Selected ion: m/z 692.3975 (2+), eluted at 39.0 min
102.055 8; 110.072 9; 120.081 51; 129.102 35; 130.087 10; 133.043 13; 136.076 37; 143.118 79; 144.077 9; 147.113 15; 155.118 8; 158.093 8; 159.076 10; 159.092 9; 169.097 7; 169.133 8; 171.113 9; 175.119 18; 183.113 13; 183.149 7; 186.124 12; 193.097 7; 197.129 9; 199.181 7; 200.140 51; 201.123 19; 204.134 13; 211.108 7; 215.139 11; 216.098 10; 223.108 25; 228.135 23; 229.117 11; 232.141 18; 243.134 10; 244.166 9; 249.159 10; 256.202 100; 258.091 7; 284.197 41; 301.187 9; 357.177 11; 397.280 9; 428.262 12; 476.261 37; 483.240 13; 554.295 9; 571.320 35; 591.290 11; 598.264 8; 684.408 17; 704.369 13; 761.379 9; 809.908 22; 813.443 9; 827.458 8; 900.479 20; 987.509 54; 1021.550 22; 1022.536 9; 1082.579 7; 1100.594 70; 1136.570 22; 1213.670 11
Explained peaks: 175.12 is y1; 232.14 is y2; 571.32 is y5; 684.41 is y6; 813.44 is y7; 900.48 is y8; 987.51 is y9; 1100.59 is y10; 1213.67 is y11; 171.11 is b1; 284.20 is b2; 397.28 is b3; 158.09 is y1-NH3; 554.30 is y5-NH3; 1082.58 is y10-H2O; 143.12 is a1; 256.20 is a2; 183.11 is internal LS-H2O; 201.12 is internal LS; 215.14 is internal EI-CO; 243.13 is internal EI; 102.06 is imm. E
Candidate peptides: {"(cam)-LLLSSEIPIEGR": "80%", "another sequence or form": "20%"}
Precursor neutral mass: 1382.780 Da

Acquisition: The sample is from Equus caballus. Sample conditions: material: embryo (conceptus). Proteins were proteolysed with trypsin. The peptide ions were fragmented by HCD; the mass spectrometer was Q Exactive HF.